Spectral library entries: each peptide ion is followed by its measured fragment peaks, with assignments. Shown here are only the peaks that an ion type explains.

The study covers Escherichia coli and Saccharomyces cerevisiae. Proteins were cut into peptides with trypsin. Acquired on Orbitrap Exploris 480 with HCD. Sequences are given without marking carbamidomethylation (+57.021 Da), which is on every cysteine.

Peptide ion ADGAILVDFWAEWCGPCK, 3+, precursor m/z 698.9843
[120.08]=34 [imm(F)] | [147.11]=21 [y1] | [159.09]=100 [imm(W)] | [244.09]=41 [b3] | [287.13]=19 [a4]
[297.12]=13 [b4-H2O] | [315.13]=28 [b4] | [328.19]=21 [int LVD] | [428.21]=18 [b5] | [461.22]=46 [y4]
[541.30]=14 [b6] | [621.25]=38 [y5] | [807.33]=19 [y6] | [918.37]=14 [y7-H2O] | [936.37]=30 [y7]
[1007.41]=45 [y8] | [1193.48]=17 [y9]
Probability correct: 0.99

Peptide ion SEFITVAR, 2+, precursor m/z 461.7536
[120.08]=59 [imm(F)] | [158.09]=4 [y1-NH3] | [173.13]=2 [int TV-CO] | [175.12]=18 [y1] | [189.09]=78 [a2]
[201.12]=3 [int TV] | [217.08]=82 [b2] | [229.13]=8 [y2-NH3] | [233.16]=27 [int FI-CO] | [246.16]=8 [y2]
[261.16]=6 [int FI] | [280.18]=2 [y5++] | [328.20]=3 [y3-NH3] | [344.20]=3 [int FIT-H2O] | [345.22]=10 [y3]
[362.21]=3 [int FIT] | [364.15]=17 [b3] | [429.25]=3 [y4-NH3] | [446.27]=94 [y4] | [559.36]=62 [y5]
[688.41]=2 [y6-H2O] | [706.42]=100 [y6] | [817.46]=4 [y7-H2O]
Probability correct: 0.90

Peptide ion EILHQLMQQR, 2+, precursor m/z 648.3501
[175.12]=43 [y1] | [215.14]=60 [a2] | [243.13]=33 [b2] | [431.23]=18 [y3] | [470.74]=70 [y7++]
[493.28]=14 [b4] | [562.28]=27 [y4] | [639.34]=21 [prec-H2O++] | [639.83]=17 [prec-NH3++] | [675.36]=66 [y5]
[786.39]=16 [y6-NH3] | [803.42]=100 [y6] | [940.47]=59 [y7] | [1053.56]=22 [y8]
Probability correct: 0.99

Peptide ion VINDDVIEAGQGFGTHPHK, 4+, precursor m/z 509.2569
[120.08]=77 [imm(F)] | [129.10]=48 [y1-H2O] | [130.09]=35 [y1-NH3] | [147.11]=100 [y1] | [185.16]=74 [a2]
[213.16]=37 [b2] | [240.10]=44 [int EAG-H2O] | [258.11]=26 [int EAG] | [284.17]=30 [y2] | [345.10]=52 [int NDD]
[381.22]=76 [y3] | [386.17]=21 [int EAGQ] | [444.17]=40 [int NDDV] | [496.24]=29 [y9-NH3++] | [533.26]=39 [y10++]
[557.26]=60 [b5] | [568.78]=48 [y11++] | [624.30]=27 [y12-H2O++] | [633.31]=27 [y12++] | [656.33]=38 [b6]
[676.35]=42 [y6] | [823.42]=21 [y7] | [880.45]=70 [y8] | [1065.53]=22 [y10]
Probability correct: 0.99